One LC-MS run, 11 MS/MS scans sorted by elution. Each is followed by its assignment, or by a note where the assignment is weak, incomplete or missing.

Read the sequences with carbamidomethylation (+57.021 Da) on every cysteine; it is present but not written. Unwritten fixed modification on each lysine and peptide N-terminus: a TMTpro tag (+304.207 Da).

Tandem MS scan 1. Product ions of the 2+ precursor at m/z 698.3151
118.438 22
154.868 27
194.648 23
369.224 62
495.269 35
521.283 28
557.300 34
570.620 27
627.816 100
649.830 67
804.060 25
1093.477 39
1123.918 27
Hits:
1. HDSDTS[Phospho]PPR (40%)
2. HDS[Phospho]DTSPPR (10%)
Localization is not certain.
Peak assignments, taking the likeliest candidate:
mz,ion
369.224,y3
557.300,b2

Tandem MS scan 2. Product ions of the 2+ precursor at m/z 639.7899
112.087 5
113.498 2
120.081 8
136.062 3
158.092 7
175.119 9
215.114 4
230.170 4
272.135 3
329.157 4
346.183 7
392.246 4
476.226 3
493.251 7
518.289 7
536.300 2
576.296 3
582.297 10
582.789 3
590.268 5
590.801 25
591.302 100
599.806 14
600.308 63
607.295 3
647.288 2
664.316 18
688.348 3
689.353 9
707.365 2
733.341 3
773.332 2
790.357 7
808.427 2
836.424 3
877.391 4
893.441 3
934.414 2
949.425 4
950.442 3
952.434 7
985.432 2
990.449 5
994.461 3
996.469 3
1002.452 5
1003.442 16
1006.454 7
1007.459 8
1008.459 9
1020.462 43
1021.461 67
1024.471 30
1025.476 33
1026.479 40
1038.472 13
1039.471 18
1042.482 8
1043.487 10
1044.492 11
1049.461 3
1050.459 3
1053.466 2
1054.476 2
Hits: unknown

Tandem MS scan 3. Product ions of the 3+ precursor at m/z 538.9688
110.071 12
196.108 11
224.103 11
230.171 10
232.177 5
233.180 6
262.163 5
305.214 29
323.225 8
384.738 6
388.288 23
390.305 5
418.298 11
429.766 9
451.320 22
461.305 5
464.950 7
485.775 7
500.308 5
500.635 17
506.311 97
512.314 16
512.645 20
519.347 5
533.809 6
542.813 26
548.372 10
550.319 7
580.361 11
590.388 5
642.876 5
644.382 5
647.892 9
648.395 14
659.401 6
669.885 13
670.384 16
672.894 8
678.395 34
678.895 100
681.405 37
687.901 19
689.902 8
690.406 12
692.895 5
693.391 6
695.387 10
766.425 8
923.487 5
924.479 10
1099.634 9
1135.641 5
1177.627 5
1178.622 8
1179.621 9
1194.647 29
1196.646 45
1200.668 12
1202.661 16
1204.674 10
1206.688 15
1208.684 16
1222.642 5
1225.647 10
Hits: not identified

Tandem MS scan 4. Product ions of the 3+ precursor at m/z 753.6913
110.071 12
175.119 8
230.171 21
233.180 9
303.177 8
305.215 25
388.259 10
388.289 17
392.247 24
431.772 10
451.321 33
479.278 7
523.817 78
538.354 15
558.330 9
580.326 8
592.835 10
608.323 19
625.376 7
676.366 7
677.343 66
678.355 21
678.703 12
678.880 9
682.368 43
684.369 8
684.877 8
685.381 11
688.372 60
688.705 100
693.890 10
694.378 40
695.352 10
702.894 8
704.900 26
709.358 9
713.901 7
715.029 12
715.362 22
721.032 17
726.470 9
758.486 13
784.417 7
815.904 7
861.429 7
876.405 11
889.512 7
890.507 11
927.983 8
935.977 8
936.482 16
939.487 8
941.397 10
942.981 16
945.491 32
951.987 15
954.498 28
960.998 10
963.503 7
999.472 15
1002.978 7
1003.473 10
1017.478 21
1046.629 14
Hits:
1. SSES[Phospho]PSSS[Phospho]PSSPARK (85%)
2. SSESPS[Phospho]SS[Phospho]PSSPARK (5%)
Localization is not certain.
Calculated mass: 2258.0478 Da
Source protein: Protein DOP1B (DOP1B, Q9Y3R5)
Residues: 711-725
Peak assignments, taking the likeliest candidate:
mz,ion
523.817,y7++
677.343,b4-H3PO4
451.321,y1
305.215,whole tag
392.247,b1
608.323,b3
721.032,parent-H3PO4+++
1046.629,y7
758.486,y4-NH3
388.259,y4++
431.772,y5++
693.890,y11-H3PO4++
941.397,b6-H2O
558.330,y8-H3PO4++
580.326,a3
861.429,b6-H3PO4
479.278,b2

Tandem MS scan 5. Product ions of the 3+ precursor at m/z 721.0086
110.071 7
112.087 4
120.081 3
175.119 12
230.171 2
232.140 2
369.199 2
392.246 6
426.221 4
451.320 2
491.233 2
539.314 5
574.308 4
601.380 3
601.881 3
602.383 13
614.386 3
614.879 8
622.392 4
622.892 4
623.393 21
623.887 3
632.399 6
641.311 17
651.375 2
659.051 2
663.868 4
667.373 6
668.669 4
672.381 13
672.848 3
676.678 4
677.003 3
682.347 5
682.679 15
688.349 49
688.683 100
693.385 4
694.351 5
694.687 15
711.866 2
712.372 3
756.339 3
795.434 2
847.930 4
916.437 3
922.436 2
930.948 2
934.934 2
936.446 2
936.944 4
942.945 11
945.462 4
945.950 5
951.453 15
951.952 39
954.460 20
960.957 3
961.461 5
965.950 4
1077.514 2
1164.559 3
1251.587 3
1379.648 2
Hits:
1. SFQQSSLS[Phospho]RDSQGHGR (65%)
2. SFQQS[Phospho]SLSRDSQGHGR (25%)
3. SFQQSS[Phospho]LSRDSQGHGR (10%)
Localization is not certain.
Source protein: Matrin-3 (MATR3, P43243)
Residues: 4-19
Peak assignments, taking the likeliest candidate:
mz,ion
688.683,parent-H3PO4+++ iso1
688.349,parent-H3PO4+++
641.311,y6
175.119,y1
110.071,imm(H)
392.246,b1
667.373,b3
539.314,b2
847.930,b13-H3PO4++
112.087,imm(R-NH3)
426.221,y4
712.372,b10-H3PO4++ iso1
756.339,y7
120.081,imm(F)
232.140,y2
369.199,y3
491.233,y9-H3PO4++
711.866,b10-H3PO4++
795.434,b4

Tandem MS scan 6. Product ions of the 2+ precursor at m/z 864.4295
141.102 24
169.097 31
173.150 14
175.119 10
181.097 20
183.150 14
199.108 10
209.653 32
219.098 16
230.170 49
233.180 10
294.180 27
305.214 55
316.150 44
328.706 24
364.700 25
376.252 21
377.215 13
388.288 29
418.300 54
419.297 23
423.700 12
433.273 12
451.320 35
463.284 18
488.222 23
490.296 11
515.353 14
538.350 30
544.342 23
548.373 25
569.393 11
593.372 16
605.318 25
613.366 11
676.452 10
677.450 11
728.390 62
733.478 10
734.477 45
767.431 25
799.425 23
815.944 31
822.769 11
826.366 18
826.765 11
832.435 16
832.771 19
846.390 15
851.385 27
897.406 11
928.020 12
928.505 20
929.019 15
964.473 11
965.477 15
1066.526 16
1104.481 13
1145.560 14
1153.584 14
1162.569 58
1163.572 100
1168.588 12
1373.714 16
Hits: not identified

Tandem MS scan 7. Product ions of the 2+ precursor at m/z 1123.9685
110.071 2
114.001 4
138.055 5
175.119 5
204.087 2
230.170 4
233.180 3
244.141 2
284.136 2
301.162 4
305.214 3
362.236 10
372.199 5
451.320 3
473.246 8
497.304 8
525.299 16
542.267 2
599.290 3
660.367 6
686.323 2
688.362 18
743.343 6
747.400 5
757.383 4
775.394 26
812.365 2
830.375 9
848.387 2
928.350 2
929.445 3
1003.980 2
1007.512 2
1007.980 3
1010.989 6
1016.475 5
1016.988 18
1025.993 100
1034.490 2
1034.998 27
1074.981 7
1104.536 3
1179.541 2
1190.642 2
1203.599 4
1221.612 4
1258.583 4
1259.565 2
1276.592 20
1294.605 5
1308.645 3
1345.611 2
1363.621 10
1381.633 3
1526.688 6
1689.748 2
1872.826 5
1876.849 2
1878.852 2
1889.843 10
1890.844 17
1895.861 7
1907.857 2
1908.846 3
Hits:
1. GYYSPYSVSGSGS[Phospho]TAGS[Phospho]R (35%)
2. GYYSPYSVSGS[Phospho]GSTAGS[Phospho]R (30%)
3. GYYS[Phospho]PYSVSGSGSTAGS[Phospho]R (25%)
Localization is not certain.
Source protein: Plectin (PLEC, Q15149)
Residues: 4610-4627
Peak assignments, taking the likeliest candidate:
mz,ion
775.394,b4
688.362,b3
525.299,b2
362.236,b1
473.246,y5-H3PO4
497.304,a2
1074.981,parent-H3PO4++
660.367,a3
372.199,y4-H3PO4
175.119,y1
747.400,a4
301.162,y3-H3PO4
1221.612,b8
1203.599,b8-H2O
757.383,b4-H2O
305.214,whole tag
1308.645,b9
1104.536,b7-H2O
928.350,y10-H3PO4
244.141,y2-H3PO4

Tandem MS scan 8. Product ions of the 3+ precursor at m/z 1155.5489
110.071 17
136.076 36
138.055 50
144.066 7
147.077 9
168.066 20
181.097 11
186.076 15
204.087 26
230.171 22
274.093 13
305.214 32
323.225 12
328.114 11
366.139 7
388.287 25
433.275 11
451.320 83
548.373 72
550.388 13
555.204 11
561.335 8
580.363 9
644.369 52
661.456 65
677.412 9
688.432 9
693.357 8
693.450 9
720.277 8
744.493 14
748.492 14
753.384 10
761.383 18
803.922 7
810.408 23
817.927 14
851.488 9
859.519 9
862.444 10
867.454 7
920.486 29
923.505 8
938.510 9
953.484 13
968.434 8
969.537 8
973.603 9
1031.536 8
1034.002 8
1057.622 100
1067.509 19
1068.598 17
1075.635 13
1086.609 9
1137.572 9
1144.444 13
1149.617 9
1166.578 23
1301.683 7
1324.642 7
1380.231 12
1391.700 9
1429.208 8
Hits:
1. TASISSSPSEGT[Phospho]PTVGSYGCT[Phospho]PQSLPK (15%)
2. TASISSSPS[Phospho]EGTPTVGSYGCT[Phospho]PQSLPK (10%)
3. TASISSSPSEGT[Phospho]PTVGS[Phospho]YGCTPQSLPK (10%)
4. TASISSSPS[Phospho]EGTPTVGS[Phospho]YGCTPQSLPK (10%)
Localization is not certain.
Peak assignments, taking the likeliest candidate:
mz,ion
451.320,y1
548.373,y2
661.456,y3
136.076,imm(Y)
305.214,whole tag
748.492,y4
973.603,y6
1137.572,y7-NH3
938.510,b7
851.488,b6
1391.700,b12-H3PO4
859.519,y5-NH3
677.412,b4

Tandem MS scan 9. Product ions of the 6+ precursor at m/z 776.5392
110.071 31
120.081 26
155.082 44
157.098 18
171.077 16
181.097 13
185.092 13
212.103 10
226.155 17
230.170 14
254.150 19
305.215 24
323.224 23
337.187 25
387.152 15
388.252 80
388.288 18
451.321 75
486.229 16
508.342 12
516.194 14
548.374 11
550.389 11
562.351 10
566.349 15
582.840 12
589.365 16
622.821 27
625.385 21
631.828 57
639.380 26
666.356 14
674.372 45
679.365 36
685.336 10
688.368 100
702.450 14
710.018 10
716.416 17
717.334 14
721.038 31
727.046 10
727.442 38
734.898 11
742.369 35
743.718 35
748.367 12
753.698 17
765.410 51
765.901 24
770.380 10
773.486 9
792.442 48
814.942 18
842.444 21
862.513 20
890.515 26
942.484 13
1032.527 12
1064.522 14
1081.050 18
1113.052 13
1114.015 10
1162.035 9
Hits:
1. T[Phospho]PPRDLPTIPGVTSPSSDEPPM[Oxidation]EASQSHLRNS[Phospho]PEDK (75%)
2. T[Phospho]PPRDLPTIPGVTSPSSDEPPM[Oxidation]EASQS[Phospho]HLRNSPEDK (10%)
Localization is not certain.
Source protein: Eukaryotic translation initiation factor 4E-binding protein 1 (EIF4EBP1, Q13541)
Residues: 70-105
Peak assignments, taking the likeliest candidate:
mz,ion
688.368,b9++
451.321,y1
631.828,b8++
765.410,b11++
792.442,y4
155.082,PG internal
679.365,b9-H2O++
110.071,imm(H)
622.821,b8-H2O++
639.380,b9-H3PO4++
305.215,whole tag
842.444,y12-H3PO4++
254.150,PGV internal
814.942,b12++
157.098,GV internal
716.416,b11-H3PO4++
486.229,b1
566.349,y2
387.152,PSSD internal
1064.522,y16-H3PO4++
516.194,PSSDE internal
1113.052,y17-H3PO4++
185.092,SP internal
942.484,y14-H3PO4++
582.840,b8-H3PO4++
734.898,y10-H3PO4++
1162.035,y17++

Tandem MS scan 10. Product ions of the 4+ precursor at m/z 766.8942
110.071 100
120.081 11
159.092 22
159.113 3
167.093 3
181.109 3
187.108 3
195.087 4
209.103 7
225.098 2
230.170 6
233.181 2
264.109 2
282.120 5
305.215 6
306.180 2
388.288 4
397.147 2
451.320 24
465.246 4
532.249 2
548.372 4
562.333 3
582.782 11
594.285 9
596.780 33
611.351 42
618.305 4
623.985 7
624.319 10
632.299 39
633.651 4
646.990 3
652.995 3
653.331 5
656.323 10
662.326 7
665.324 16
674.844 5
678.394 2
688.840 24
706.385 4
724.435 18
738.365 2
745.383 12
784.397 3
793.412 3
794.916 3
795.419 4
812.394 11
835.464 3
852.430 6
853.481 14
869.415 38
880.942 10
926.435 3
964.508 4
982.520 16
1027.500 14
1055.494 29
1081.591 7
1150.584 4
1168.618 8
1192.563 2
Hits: unassigned

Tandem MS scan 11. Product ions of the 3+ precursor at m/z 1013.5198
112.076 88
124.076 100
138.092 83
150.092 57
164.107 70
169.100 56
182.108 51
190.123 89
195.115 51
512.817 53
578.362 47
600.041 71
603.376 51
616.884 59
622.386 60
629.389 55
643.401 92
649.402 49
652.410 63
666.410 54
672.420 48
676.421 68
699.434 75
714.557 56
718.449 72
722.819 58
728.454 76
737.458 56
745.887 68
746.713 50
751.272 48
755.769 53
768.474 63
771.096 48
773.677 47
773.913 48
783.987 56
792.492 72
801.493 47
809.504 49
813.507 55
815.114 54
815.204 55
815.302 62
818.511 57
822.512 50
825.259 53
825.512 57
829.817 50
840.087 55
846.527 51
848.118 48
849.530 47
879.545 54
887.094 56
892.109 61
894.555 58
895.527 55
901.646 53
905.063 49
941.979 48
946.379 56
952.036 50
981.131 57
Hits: unassigned

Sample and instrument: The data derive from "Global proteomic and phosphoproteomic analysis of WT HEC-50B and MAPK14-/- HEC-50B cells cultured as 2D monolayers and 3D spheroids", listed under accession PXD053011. Material from Homo sapiens was analysed. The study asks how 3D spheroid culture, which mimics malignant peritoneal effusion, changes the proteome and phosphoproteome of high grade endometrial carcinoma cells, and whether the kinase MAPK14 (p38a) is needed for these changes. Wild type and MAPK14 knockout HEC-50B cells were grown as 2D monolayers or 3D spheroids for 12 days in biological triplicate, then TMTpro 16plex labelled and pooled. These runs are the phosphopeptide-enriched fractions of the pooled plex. The peptides result from digestion with trypsin. Acquisition details: instrument Orbitrap Exploris 480, fragmentation HCD.